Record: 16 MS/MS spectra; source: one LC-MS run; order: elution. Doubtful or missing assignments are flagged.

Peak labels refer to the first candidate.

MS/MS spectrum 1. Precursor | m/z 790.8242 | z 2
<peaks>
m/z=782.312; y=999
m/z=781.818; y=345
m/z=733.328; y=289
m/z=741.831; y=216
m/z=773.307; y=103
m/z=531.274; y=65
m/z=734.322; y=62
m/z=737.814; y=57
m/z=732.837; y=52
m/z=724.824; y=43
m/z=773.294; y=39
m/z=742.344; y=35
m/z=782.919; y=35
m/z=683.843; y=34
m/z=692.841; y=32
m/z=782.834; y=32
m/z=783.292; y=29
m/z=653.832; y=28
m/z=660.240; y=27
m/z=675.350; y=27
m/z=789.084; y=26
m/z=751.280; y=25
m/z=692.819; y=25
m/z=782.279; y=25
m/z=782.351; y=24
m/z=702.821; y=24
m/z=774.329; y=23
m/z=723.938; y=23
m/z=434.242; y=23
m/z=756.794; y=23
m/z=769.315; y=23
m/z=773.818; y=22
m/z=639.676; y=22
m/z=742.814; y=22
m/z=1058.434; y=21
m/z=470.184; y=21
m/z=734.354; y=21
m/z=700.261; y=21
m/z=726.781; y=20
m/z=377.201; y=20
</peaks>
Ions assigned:
y3: 377.201
y5: 531.274
y13(2+): 726.781
prec-H3PO4(2+): 741.831
prec-H2O(2+): 781.818
prec-NH3(2+): 782.312
y10: 1058.434
Best hit: QRS(+79.97)ATTTGS(+79.97)PGTEK
Confidence: toss-up
Runners-up: QRSAT(+79.97)TTGS(+79.97)PGTEK (long shot)
Positional isomers that this scan does not fully resolve.
Precursor neutral mass: 1579.634 Da

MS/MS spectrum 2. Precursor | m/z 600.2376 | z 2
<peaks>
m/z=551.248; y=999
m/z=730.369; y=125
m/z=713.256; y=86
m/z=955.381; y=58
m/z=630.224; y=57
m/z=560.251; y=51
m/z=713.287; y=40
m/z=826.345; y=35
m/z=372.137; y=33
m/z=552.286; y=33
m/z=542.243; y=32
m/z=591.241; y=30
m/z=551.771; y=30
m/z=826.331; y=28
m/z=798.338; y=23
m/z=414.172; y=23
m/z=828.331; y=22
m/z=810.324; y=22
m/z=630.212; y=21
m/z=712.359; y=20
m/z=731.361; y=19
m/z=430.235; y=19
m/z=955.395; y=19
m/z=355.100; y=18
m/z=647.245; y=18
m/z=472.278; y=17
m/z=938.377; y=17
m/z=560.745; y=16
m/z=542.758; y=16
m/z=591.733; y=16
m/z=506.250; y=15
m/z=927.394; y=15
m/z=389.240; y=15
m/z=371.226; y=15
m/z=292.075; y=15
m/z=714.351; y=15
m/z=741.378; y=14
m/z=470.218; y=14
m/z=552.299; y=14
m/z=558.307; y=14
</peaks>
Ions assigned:
b2-NH3: 355.100
y3-H2O: 371.226
b2: 372.137
y3: 389.240
y4-H3PO4: 472.278
prec-H3PO4(2+): 551.248
prec-H2O(2+): 591.241
prec-NH3(2+): 591.733
b4: 630.212
b5-H3PO4: 713.256
y6-H3PO4: 730.369
y6-H2O: 810.324
b6-H3PO4: 826.345
y6: 828.331
b7-H3PO4: 955.381
Best hit: Y(+79.97)KEET(+79.97)IEK
Confidence: near certain
Mods: phosphorylation on Y1 and phosphorylation on T5; Calculated mass: 1198.4560 Da; Precursor error: +3.9 ppm; Share of listed intensity explained: 72%; Bonds covered: 3 of 7; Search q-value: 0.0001; Protein: Large ribosomal subunit protein uL24 (RPL26, P61254); Precursor neutral mass: 1198.461 Da

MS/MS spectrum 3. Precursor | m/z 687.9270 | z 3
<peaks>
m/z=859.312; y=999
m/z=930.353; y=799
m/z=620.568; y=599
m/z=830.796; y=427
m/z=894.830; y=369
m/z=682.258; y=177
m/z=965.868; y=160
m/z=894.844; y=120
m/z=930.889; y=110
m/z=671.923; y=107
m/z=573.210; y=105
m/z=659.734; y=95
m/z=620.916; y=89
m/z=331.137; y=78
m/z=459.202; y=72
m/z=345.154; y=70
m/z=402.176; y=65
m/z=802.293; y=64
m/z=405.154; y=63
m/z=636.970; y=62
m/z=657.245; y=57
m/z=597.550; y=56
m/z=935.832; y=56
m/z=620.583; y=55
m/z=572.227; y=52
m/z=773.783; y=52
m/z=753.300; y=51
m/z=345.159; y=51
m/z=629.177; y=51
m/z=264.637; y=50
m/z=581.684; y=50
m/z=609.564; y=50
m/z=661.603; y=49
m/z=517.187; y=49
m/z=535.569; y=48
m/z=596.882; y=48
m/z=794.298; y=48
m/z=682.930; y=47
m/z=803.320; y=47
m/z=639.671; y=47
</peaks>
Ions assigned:
b4: 345.159
b5: 402.176
b6: 459.202
b13(2+): 572.227
y10(2+): 581.684
y20(3+): 620.568
y11(2+): 659.734
prec-NH3(3+): 682.258
y15(2+): 773.783
y16(2+): 802.293
y17(2+): 830.796
y18(2+): 859.312
y19(2+): 894.830
y20(2+): 930.353
b21-NH3(2+): 935.832
y21(2+): 965.868
Best hit: MAAAGGGGGGGRY(+79.97)Y(+79.97)GGGSEGGR
Confidence: very likely
Mods: phosphorylation on Y13 and phosphorylation on Y14; Calculated mass: 2060.7561 Da; Precursor error: +1.5 ppm; Share of listed intensity explained: 72%; Bonds covered: 10 of 21; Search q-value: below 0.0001; Protein: Heterogeneous nuclear ribonucleoprotein L (HNRNPL, P14866); Precursor neutral mass: 2060.759 Da

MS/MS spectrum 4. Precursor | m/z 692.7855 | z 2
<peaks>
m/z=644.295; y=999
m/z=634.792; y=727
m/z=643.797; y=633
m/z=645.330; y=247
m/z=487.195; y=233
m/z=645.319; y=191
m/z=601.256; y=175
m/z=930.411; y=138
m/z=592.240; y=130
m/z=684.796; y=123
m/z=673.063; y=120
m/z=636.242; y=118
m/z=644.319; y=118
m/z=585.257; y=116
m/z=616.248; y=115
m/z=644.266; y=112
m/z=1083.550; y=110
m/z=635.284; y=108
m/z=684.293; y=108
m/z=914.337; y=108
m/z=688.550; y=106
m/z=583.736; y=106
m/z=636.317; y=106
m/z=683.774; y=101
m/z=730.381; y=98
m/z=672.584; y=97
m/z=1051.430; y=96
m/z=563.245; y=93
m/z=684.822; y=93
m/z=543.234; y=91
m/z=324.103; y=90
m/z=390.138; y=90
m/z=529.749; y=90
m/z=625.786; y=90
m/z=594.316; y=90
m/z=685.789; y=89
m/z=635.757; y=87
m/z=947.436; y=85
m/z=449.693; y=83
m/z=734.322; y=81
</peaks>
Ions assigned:
y2: 390.138
b8(2+): 449.693
y3: 487.195
y4: 616.248
y10(2+): 636.242
prec-H3PO4(2+): 643.797
prec-H3PO4(2+) iso1: 644.295
prec-H2O(2+): 683.774
y7: 930.411
Best hit: LSSS(+79.97)ASREPY(+79.97)K
Confidence: toss-up
Runners-up: LS(+79.97)SSASREPY(+79.97)K (long shot); LSS(+79.97)SASREPY(+79.97)K (long shot)
Positional isomers that this scan does not fully resolve.
Protein: YTH domain-containing protein 1 (YTHDC1, Q96MU7); Precursor neutral mass: 1383.556 Da

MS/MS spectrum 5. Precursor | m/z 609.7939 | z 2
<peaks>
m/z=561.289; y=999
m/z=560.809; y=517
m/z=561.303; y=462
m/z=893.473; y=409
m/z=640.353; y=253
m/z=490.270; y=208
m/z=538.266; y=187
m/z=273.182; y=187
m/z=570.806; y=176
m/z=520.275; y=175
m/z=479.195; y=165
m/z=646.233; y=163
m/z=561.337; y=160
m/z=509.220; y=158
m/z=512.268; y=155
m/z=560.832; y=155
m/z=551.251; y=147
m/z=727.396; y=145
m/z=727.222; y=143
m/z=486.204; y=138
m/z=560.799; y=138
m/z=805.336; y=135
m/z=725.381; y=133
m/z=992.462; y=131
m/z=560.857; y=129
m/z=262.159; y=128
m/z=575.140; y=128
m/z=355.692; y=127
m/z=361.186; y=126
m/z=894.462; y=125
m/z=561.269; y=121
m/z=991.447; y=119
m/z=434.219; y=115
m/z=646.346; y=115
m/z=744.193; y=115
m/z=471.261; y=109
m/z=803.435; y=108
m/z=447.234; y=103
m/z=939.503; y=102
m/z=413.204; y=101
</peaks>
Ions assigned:
y4: 434.219
y8-H3PO4(2+): 447.234
y9-H2O(2+): 551.251
prec-H3PO4(2+): 560.799
y6: 725.381
y8-H3PO4: 893.473
y8: 991.447
Best hit: VQVS(+79.97)YKGETK
Confidence: very likely
Mods: phosphorylation on S4; Calculated mass: 1217.5693 Da; Precursor error: +3.2 ppm; Share of listed intensity explained: 16%; Bonds covered: 3 of 9; Protein: Heat shock 70 kDa protein 1A (HSPA1A, P0DMV8); Precursor neutral mass: 1217.573 Da

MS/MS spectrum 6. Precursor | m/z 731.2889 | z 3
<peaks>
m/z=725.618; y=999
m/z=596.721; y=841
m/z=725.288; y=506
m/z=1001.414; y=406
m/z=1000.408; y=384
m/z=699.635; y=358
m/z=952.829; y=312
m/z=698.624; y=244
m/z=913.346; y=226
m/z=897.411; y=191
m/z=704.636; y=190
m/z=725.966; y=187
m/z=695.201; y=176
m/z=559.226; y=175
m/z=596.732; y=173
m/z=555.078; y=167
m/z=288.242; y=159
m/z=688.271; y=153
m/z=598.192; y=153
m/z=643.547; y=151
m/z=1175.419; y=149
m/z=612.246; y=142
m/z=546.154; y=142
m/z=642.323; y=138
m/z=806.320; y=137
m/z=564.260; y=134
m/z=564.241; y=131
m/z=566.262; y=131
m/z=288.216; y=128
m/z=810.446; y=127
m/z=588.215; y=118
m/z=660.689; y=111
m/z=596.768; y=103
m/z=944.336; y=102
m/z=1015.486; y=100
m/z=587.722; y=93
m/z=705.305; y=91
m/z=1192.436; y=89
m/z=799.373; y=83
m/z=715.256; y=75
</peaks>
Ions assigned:
b4: 564.241
b8-H2O(2+): 587.722
b8(2+): 596.721
internal PY(+79.97)EQ: 598.192
y5-H2O: 642.323
y14(3+): 688.271
prec-H3PO4(3+): 698.624
b13(2+): 952.829
y7: 1000.408
y7 iso1: 1001.414
b8-NH3: 1175.419
b8: 1192.436
Best hit: EYRDY(+79.97)RNDPY(+79.97)EQDIR
Confidence: toss-up
Runners-up: EY(+79.97)RDYRNDPY(+79.97)EQDIR (long shot)
Positional isomers that this scan does not fully resolve.
Precursor neutral mass: 2190.845 Da

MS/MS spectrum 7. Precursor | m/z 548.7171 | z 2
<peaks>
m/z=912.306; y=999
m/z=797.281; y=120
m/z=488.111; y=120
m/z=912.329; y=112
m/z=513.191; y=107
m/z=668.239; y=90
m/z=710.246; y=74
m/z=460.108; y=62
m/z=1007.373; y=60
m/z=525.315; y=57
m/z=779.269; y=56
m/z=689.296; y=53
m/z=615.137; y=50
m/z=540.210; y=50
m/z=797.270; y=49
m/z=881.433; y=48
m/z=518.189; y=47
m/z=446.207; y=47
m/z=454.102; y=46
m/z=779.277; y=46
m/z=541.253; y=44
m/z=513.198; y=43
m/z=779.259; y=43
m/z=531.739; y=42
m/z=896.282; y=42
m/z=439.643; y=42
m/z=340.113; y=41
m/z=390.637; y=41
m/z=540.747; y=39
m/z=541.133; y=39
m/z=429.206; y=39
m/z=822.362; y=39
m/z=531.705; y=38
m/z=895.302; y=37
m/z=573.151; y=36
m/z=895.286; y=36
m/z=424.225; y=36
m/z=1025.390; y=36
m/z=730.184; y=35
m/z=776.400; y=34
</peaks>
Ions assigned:
b4: 429.206
y7(2+): 513.198
prec-NH3(2+): 540.210
y4: 668.239
y5-H2O: 779.269
y5: 797.270
y6-NH3: 895.286
y6: 912.306
y7-H2O: 1007.373
y7: 1025.390
Best hit: ALDEYY(+79.97)DK
Confidence: toss-up
Runners-up: ALDEY(+79.97)YDK (toss-up)
Positional isomers that this scan does not fully resolve.
Protein: V-type proton ATPase catalytic subunit A (ATP6V1A, P38606); Precursor neutral mass: 1095.420 Da

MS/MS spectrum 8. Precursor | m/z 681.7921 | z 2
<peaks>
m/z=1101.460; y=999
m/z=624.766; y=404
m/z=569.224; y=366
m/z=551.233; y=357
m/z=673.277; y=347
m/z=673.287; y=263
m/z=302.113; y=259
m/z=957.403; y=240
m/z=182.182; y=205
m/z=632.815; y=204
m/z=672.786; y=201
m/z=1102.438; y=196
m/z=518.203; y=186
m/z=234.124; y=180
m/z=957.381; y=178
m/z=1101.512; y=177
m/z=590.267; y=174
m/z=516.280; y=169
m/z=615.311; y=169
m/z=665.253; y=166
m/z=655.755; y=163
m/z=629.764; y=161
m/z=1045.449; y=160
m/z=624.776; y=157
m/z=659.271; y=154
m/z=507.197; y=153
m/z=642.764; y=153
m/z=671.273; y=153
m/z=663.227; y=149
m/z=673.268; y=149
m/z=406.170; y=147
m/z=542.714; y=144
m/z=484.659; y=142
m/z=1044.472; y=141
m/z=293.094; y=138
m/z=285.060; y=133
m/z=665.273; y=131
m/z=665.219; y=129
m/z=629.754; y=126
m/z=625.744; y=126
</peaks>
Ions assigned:
a2: 234.124
b3-NH3: 302.113
b4: 406.170
y9-NH3(2+): 542.714
y9(2+): 551.233
y5: 615.311
y10(2+): 624.766
prec-H2O(2+): 672.786
prec-NH3(2+): 673.277
prec-H2O(2+) iso1: 673.287
y7: 957.403
y9: 1101.460
Best hit: NFGSY(+79.97)VTHETK
Confidence: very likely
Mods: phosphorylation on Y5; Calculated mass: 1361.5653 Da; Precursor error: +3.2 ppm; Share of listed intensity explained: 44%; Bonds covered: 4 of 10; Precursor neutral mass: 1361.570 Da

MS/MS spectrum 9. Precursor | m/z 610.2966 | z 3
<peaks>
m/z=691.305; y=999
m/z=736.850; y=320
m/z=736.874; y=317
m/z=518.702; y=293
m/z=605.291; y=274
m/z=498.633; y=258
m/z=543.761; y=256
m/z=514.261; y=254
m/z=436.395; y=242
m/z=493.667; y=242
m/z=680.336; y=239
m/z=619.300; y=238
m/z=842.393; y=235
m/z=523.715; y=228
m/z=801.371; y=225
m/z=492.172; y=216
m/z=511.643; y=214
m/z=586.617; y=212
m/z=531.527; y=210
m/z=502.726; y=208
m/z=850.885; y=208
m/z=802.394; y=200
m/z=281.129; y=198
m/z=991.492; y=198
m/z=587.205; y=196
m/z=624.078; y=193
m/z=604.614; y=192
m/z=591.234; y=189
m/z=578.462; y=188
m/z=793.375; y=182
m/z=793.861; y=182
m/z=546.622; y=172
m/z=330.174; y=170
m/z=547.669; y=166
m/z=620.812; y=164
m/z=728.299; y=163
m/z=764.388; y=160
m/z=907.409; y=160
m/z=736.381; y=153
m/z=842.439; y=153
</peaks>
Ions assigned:
y15(3+): 586.617
prec-NH3(3+): 604.614
y5: 691.305
y12(2+): 736.850
y13(2+): 801.371
y14-NH3(2+): 842.393
b10: 991.492
Best hit: AGVENGKPTHFTVY(+79.97)TK
Confidence: very likely
Mods: phosphorylation on Y14; Calculated mass: 1827.8557 Da; Precursor error: +6.7 ppm; Share of listed intensity explained: 26%; Bonds covered: 5 of 15; Protein: Filamin-B (FLNB, O75369); Precursor neutral mass: 1827.868 Da

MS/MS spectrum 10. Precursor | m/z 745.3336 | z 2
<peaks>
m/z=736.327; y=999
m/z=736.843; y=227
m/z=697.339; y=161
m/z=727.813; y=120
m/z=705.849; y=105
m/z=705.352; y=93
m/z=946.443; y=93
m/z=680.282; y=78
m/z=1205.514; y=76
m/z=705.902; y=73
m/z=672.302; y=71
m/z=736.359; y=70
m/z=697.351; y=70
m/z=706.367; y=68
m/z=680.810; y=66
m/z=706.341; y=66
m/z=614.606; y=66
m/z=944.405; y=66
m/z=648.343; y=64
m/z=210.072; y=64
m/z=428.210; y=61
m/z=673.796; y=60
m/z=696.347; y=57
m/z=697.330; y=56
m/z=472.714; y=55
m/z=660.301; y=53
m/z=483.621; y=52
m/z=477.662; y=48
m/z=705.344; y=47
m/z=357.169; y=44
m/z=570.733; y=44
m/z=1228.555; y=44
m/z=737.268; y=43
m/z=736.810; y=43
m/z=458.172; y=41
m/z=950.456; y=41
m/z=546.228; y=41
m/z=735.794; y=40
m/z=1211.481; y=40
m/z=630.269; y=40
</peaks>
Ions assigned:
y7(2+): 472.714
b4: 546.228
y10-NH3(2+): 672.302
y10(2+): 680.810
prec-H3PO4(2+): 696.347
prec-H2O(2+): 736.327
prec-NH3(2+): 736.810
y7: 944.405
b9-NH3: 1211.481
Best hit: ERMEPTY(+79.97)QLSR
Confidence: long shot
Runners-up: ERMEPTYQLS(+79.97)R (long shot); ERMEPT(+79.97)YQLSR (long shot)
Positional isomers that this scan does not fully resolve.
Precursor neutral mass: 1488.653 Da

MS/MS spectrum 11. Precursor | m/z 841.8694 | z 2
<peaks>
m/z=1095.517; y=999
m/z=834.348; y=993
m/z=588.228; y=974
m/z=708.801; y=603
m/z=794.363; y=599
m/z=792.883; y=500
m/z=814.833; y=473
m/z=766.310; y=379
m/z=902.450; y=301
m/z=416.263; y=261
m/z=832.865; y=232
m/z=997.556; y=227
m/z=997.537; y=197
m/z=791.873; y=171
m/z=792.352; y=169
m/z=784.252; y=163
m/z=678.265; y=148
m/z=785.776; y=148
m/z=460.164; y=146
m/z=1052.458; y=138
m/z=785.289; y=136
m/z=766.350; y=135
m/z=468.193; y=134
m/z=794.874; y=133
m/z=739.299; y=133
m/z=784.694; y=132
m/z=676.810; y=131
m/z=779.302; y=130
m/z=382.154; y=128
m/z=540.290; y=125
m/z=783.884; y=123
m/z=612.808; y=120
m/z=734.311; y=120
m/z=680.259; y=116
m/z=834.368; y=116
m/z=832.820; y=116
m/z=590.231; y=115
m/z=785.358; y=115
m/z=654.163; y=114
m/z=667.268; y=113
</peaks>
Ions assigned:
y3: 416.263
b4: 460.164
b5: 588.228
b6-H2O: 667.268
y12(2+): 676.810
prec-H3PO4(2+): 792.883
prec-H2O(2+): 832.865
y10-H3PO4: 997.537
y10: 1095.517
Best hit: NSEEQPSGGT(+79.97)TVLQR
Confidence: long shot
Runners-up: NSEEQPSGGTT(+79.97)VLQR (long shot); NSEEQPS(+79.97)GGTTVLQR (long shot)
Positional isomers that this scan does not fully resolve.
Protein: Angiomotin (AMOT, Q4VCS5); Precursor neutral mass: 1681.724 Da

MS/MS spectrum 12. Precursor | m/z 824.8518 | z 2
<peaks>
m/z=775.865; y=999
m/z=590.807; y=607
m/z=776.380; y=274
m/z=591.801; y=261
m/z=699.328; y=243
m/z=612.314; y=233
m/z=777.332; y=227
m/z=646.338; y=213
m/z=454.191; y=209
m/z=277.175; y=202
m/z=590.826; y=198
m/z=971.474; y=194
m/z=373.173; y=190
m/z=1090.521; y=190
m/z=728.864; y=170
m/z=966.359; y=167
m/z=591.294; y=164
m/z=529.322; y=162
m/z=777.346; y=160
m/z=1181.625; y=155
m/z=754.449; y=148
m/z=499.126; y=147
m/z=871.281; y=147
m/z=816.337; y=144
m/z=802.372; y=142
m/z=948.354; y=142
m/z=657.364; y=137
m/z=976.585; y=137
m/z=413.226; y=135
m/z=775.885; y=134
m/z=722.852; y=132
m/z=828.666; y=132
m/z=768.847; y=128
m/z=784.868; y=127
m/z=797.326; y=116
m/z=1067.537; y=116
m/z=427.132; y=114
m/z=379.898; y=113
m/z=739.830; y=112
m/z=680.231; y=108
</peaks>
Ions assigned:
y3: 413.226
y11(2+): 590.807
y5: 612.314
prec-H3PO4(2+): 775.865
b8-H3PO4: 797.326
prec-NH3(2+): 816.337
b9: 966.359
Best hit: GDS(+79.97)EPLSEAAQAHTR
Confidence: very likely
Mods: phosphorylation on S3; Calculated mass: 1647.6890 Da; Precursor error: +0.0 ppm; Share of listed intensity explained: 31%; Bonds covered: 4 of 14; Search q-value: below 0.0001; Protein: E3 ubiquitin-protein ligase BRE1B (RNF40, O75150); Precursor neutral mass: 1647.689 Da

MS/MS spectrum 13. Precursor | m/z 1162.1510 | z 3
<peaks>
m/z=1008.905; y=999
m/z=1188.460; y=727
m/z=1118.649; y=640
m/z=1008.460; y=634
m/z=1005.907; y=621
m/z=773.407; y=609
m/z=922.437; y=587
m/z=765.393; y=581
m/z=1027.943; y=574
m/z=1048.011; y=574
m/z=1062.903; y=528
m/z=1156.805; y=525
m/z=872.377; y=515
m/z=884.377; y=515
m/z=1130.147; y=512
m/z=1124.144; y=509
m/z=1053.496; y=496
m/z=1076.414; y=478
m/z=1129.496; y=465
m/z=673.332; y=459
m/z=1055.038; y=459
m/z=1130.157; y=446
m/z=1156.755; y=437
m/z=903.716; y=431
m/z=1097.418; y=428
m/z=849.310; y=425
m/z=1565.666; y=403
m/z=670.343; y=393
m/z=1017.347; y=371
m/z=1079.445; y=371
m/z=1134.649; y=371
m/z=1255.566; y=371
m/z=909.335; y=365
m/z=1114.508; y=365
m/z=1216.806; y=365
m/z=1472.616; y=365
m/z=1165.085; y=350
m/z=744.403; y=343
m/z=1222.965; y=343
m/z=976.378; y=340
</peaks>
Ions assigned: no assignments
Best hit: not identified
Precursor neutral mass: 3483.431 Da

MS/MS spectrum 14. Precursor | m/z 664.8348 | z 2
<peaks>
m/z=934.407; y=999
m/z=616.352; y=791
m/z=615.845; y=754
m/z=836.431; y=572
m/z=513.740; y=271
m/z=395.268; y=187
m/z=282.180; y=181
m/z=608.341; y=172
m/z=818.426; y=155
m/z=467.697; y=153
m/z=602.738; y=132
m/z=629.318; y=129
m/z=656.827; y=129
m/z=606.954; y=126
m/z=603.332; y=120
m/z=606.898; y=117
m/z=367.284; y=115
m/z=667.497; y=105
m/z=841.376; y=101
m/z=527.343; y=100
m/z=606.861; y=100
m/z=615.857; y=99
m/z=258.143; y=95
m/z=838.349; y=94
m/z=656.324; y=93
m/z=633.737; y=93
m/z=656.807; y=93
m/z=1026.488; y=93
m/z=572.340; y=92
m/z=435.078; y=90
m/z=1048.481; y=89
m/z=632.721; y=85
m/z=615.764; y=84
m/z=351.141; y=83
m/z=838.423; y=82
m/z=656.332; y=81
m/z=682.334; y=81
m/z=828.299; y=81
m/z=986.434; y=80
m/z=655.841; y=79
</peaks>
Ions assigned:
y2-H2O: 258.143
b3: 282.180
b4: 395.268
prec-H3PO4(2+): 615.845
prec-H3PO4(2+) iso1: 616.352
y11(2+): 629.318
prec-H2O(2+): 655.841
prec-NH3(2+): 656.324
prec-NH3(2+) iso1: 656.827
y8-H3PO4: 836.431
y8: 934.407
Best hit: APIIPHS(+79.97)GSIEK
Confidence: likely
Runners-up: APIIPHSGS(+79.97)IEK (long shot)
Positional isomers that this scan does not fully resolve.
Protein: Zinc finger protein 830 (ZNF830, Q96NB3); Precursor neutral mass: 1327.655 Da

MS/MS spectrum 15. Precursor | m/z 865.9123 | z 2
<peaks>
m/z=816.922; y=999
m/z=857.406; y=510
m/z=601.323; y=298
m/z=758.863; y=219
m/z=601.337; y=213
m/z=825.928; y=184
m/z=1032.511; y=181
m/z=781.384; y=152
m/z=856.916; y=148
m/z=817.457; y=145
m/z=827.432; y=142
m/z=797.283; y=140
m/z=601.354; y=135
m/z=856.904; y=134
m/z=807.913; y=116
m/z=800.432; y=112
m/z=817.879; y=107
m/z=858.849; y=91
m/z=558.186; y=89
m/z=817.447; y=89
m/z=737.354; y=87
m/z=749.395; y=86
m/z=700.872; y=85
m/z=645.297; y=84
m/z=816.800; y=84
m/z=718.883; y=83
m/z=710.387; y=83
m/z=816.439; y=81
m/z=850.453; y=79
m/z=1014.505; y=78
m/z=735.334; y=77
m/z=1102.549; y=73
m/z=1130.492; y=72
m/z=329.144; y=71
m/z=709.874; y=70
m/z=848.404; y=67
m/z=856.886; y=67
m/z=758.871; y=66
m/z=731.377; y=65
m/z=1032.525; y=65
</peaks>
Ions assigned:
b3: 329.144
y5: 601.337
y10(2+): 645.297
y12-H3PO4(2+): 709.874
y12(2+): 758.863
prec-H3PO4(2+): 816.922
prec-H2O(2+): 856.904
prec-NH3(2+): 857.406
b9-H3PO4: 1032.511
b9: 1130.492
Best hit: VDNLTYRTS(+79.97)PDTLR
Confidence: likely
Runners-up: VDNLT(+79.97)YRTSPDTLR (long shot)
Positional isomers that this scan does not fully resolve.
Protein: Serine/arginine-rich splicing factor 2 (SRSF2, Q01130); Precursor neutral mass: 1729.810 Da

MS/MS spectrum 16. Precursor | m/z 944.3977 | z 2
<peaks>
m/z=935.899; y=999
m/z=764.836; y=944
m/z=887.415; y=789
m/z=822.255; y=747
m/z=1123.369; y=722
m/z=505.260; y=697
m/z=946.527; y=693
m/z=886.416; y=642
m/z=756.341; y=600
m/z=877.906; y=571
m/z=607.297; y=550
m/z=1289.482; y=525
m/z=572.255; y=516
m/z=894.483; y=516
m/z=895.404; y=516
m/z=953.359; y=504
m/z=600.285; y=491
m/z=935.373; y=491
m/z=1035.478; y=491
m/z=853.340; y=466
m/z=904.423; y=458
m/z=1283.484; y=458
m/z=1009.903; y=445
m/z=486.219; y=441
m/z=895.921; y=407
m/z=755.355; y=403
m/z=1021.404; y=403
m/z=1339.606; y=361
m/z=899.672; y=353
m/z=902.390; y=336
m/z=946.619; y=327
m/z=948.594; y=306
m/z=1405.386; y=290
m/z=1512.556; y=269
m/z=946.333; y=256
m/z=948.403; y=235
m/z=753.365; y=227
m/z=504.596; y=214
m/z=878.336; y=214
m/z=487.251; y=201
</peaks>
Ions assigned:
b5: 486.219
b8-H3PO4: 755.355
b8: 853.340
prec-H3PO4(2+): 895.404
prec-NH3(2+): 935.899
b10: 1021.404
y9: 1035.478
y11: 1289.482
Best hit: HSGGFLS(+79.97)SPADFSQENK
Confidence: toss-up
Runners-up: HSGGFLSS(+79.97)PADFSQENK (long shot)
Positional isomers that this scan does not fully resolve.
Protein: Lysine-specific demethylase 3B (KDM3B, Q7LBC6); Precursor neutral mass: 1886.781 Da

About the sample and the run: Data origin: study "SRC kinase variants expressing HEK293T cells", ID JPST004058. The sample under study is from Homo sapiens. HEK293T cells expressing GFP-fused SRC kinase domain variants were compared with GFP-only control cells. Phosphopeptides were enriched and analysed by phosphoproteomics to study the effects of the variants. The protease here was trypsin.